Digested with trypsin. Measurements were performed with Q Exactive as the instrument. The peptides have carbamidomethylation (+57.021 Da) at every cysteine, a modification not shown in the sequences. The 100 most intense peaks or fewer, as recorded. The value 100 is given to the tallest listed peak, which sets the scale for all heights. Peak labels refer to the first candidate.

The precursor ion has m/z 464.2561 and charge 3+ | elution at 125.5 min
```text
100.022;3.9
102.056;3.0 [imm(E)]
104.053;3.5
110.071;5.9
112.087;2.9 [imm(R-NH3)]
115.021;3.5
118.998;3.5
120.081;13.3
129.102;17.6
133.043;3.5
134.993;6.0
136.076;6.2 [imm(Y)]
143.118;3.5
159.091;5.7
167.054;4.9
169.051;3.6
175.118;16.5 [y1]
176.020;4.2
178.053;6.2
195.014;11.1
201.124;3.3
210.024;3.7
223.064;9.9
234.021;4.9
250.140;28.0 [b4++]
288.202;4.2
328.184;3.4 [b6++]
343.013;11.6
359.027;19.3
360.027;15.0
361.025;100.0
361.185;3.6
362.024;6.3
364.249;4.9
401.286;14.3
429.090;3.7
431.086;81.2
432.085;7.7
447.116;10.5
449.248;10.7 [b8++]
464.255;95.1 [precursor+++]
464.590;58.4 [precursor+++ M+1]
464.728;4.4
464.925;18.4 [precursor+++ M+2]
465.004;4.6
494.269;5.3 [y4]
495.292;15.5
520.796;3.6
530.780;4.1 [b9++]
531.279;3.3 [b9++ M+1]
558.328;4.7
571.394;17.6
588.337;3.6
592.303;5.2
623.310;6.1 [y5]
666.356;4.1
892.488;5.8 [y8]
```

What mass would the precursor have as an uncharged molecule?
Take the m/z, subtract 1.00728, multiply what remains by 3, and you get 1389.746 Da.

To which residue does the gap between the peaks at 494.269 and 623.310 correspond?
The residue mass of glutamate (E) is 129.043, which matches the gap of 129.041.

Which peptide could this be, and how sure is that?
1. RRADGVLEYVGR: 99%

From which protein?
PvdL (pvdL, Q9I157), residues 4109 to 4120.

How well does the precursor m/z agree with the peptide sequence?
Using the theoretical m/z of 464.2565, one obtains an error of -0.9 ppm.

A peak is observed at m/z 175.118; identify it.
m/z 175.118, ion y1, the last residue (R), charge 1+.